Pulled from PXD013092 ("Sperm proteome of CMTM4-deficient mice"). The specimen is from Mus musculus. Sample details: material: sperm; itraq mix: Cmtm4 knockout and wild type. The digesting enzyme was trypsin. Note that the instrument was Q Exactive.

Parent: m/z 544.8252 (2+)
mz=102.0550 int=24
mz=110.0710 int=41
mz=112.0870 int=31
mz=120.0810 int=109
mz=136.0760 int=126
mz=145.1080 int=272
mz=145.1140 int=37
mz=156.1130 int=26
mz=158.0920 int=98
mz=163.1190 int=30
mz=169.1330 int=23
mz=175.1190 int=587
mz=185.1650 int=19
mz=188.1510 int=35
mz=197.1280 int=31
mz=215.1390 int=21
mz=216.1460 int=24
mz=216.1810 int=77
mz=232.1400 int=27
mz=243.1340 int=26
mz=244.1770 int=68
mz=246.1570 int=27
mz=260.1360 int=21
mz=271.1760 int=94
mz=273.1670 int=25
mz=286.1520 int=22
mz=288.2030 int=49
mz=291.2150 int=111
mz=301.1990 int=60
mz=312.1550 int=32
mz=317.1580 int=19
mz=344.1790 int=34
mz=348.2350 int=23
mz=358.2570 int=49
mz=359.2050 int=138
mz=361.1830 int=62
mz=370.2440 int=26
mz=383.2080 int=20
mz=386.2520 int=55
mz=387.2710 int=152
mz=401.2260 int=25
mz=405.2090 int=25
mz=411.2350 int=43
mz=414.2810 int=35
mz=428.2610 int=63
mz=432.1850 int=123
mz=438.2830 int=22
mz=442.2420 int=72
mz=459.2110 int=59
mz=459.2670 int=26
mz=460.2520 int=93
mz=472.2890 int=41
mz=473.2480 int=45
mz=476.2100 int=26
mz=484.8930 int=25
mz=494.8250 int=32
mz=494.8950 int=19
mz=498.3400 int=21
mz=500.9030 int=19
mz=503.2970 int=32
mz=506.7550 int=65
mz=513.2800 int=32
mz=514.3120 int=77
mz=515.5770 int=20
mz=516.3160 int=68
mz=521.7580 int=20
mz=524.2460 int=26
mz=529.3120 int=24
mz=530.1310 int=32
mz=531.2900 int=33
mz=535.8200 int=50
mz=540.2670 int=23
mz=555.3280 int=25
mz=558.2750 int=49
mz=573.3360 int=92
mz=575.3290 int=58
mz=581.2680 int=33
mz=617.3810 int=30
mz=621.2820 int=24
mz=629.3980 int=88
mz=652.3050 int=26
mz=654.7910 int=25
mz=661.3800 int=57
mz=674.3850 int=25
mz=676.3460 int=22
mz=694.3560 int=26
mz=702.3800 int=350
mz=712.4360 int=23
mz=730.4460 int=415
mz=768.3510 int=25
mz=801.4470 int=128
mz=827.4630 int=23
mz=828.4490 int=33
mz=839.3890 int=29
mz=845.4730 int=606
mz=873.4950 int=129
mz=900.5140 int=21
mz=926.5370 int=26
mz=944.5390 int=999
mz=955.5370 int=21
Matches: {"(itraq4)-VDTLEVIR": "very strong"}
Modified residues: an iTRAQ 4-plex tag on the N-terminus
Chemical formula: C45[13C]3H85N12[15N]O15
Precursor error: -0.1 ppm
Bond coverage: 7 of 7
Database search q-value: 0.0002
Species: Mus musculus
Residues whose order the peaks leave open: none
Ions assigned:
  102.0550 Imm-E
  112.0870 Imm-R-NH3
  145.1080 whole tag
  158.0920 y1-NH3
  175.1190 y1
  197.1280 TL-H2O internal
  215.1390 TL internal
  216.1810 a1
  243.1340 LE internal
  244.1770 b1
  271.1760 y2-NH3
  288.2030 y2
  344.1790 TLE internal
  359.2050 b2
  370.2440 y3-NH3
  387.2710 y3
  442.2420 b3-H2O
  459.2110 DTLE internal
  460.2520 b3
  516.3160 y4
  535.8200 parent-H2O 2+
  555.3280 b4-H2O
  573.3360 b4
  629.3980 y5
  674.3850 a5
  702.3800 b5
  712.4360 y6-H2O
  730.4460 y6
  801.4470 b6
  827.4630 y7-H2O
  828.4490 y7-NH3
  845.4730 y7